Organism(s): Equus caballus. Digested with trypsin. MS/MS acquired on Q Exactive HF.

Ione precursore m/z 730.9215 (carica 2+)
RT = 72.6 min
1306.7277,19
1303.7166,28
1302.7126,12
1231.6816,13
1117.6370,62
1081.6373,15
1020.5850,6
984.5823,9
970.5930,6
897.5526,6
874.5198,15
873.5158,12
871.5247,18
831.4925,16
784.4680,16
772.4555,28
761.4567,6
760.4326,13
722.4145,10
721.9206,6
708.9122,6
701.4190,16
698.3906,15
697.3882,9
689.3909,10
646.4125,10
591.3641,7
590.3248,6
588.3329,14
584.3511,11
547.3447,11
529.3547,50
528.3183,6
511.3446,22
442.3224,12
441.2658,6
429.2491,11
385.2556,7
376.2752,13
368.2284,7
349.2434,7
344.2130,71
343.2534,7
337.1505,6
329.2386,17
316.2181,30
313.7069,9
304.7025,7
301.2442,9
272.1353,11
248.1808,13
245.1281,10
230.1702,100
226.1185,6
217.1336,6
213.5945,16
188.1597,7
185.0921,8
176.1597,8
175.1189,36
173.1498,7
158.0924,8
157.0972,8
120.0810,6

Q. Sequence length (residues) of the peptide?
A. Number of residues: 11.

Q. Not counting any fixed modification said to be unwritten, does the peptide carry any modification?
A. Yes. Modification list: a TMT 6/10/11-plex tag on the N-terminus.

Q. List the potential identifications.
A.
* [+229.1629]-NPFLAVVTTNR	0.99

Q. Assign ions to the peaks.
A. {"imm(F)": 120.0810, "y1-NH3": 158.0924, "y1": 175.1189, "cleaved tag": 230.1702, "y2-NH3": 272.1353, "a1": 316.2181, "b1": 344.2130, "internal PFLA": 429.2491, "b2": 441.2658, "internal PFLAV": 528.3183, "b3": 588.3329, "y5": 590.3248, "y6": 689.3909, "b4": 701.4190, "parent-H2O^2": 721.9206, "parent-NH3^2": 722.4145, "y7": 760.4326, "b5": 772.4555, "b6": 871.5247, "y8": 873.5158, "b7": 970.5930, "y9": 1020.5850, "y10": 1117.6370}

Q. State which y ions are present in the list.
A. y1, y5, y6, y7, y8, y9 and y10.